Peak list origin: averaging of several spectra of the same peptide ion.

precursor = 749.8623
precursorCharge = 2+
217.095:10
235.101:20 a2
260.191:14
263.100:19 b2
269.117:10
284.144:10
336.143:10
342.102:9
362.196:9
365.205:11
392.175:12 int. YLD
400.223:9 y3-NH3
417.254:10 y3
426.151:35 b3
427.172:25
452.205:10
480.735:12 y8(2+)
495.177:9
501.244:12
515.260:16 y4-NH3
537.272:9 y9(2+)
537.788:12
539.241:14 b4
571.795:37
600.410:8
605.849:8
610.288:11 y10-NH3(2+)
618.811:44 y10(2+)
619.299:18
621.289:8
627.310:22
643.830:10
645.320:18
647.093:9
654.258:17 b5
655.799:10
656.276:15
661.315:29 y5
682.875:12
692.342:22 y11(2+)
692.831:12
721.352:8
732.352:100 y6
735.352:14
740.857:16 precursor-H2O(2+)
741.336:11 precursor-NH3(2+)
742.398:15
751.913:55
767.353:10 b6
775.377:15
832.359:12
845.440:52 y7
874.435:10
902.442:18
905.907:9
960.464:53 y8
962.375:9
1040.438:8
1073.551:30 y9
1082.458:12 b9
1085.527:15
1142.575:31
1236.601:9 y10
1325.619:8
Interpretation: DFYLDLAEDNRK
Certainty: 0.99
Mods: none
Molecular formula: C66H99N17O23
Matched intensity: 50%

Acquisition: Taxon: Zea mays. The technique used to fragment the peptides was CID.